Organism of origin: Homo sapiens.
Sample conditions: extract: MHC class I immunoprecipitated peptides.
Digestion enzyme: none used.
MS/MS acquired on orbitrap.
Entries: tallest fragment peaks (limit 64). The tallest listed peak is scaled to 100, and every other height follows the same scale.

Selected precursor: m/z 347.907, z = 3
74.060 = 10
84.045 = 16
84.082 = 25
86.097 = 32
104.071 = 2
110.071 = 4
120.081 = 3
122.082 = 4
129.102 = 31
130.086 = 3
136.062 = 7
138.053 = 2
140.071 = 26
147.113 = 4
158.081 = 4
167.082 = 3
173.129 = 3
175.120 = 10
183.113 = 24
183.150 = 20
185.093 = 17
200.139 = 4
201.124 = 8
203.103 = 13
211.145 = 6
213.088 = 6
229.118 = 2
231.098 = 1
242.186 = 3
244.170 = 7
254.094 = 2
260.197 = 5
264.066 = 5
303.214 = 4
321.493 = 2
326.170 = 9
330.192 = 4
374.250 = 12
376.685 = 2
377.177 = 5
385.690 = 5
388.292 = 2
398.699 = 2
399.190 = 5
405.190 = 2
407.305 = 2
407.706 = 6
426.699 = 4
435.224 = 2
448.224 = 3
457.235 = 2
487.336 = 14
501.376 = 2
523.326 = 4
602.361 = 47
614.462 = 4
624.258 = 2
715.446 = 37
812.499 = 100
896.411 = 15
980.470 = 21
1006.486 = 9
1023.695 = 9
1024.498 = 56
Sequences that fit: {"EVAKLLKLK": "90%"}
Modified residues: none; Elemental formula: C49H92N12O12; Calculated monoisotopic mass: 1040.6958 Da; Share of listed intensity explained: 21%; Cleavages seen: 6 of 8; Protein match: Histidine--tRNA ligase, cytoplasmic (HARS1, P12081); Observed mass: 1040.699 Da
Fragment annotation:
Imm-L/I 86.097
y1-H2O+ 129.102
Imm-K-NH3 84.082
Imm-E-H2O 84.045
y1++ 74.060
a2+ 201.124
y2+ 260.197
y5+ 614.462
b5-H2O+ 523.326
y1+ 147.113
y1-NH3+ 130.086
y2-H2O+ 242.186
y3+ 388.292
b2+ 229.118
y4+ 501.376
y7++ 407.305
Another precursor seems to contribute: ETPLDIAKR, charge 3, m/z 348.20; its peaks: y1+ 175.120, b2+ 231.098, y2+ 303.214, y3+ 374.250, y4+ 487.336, y5+ 602.361, y6+ 715.446, y7+ 812.499